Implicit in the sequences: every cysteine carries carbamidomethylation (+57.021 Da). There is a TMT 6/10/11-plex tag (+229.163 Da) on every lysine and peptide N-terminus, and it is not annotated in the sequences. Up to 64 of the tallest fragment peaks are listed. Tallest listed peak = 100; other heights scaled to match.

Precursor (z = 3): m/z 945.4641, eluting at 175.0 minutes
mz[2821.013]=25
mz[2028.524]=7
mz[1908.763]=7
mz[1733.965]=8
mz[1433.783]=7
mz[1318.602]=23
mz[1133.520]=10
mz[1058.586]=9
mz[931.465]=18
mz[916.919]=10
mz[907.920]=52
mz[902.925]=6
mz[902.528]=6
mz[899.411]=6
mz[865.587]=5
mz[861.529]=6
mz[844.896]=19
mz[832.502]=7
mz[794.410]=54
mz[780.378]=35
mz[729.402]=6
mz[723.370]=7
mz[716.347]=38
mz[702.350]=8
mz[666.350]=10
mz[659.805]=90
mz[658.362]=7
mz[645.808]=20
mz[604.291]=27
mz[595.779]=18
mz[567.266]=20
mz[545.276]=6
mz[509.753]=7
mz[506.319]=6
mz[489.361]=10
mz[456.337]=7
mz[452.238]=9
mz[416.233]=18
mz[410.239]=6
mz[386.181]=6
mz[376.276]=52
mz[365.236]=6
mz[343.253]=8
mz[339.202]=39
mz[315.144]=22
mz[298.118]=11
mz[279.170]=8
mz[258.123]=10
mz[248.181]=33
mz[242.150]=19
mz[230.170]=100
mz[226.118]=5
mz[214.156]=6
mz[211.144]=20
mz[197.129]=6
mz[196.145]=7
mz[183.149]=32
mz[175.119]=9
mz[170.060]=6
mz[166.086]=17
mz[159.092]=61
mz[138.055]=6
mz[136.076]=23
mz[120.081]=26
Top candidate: YLCGAHSDGQLQEGSPIQAWQLF (prob. 99%)
PTMs: only the fixed ones; Mass error: +0.3 ppm; Organism: Homo sapiens; Measured neutral mass: 2833.370 Da; Termini: one end was not made by the enzyme; Order not shown by the fragments: Y1-L2, G14-S15, P16-Q21
What each peak is: 120.08 is Imm-F, 136.08 is Imm-Y, 159.09 is Imm-W, 166.09 is y1, 183.15 is internal-PI-CO, 211.14 is internal-PI, 214.16 is internal-QL-CO, 230.17 is cleaved tag, 242.15 is internal-QL, 258.12 is internal-AW, 279.17 is y2, 315.14 is internal-WQ, 339.20 is internal-PIQ, 365.24 is a1, 386.18 is internal-QAW, 410.24 is internal-PIQA, 506.32 is b2, 509.75 is b7^2+, 567.27 is b8^2+, 595.78 is b9^2+, 659.81 is b10^2+, 666.35 is b3, 716.35 is b11^2+, 723.37 is b4, 780.38 is b12^2+, 794.41 is b5, 844.90 is b13^2+, 907.92 is b15-H2O^2+, 916.92 is b15^2+, 931.47 is b6, 1133.52 is b8, 1318.60 is b10

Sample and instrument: The specimen is from Homo sapiens. Sample conditions: material: lung tissue; clinical group: never-smoker lung adenocarcinoma without EGFR or ALK alteration; extract: tryptic peptides, high-pH reversed-phase fraction, global proteome; fraction: 24. The protein sample was treated with trypsin for digestion. Setup: Q Exactive, HCD.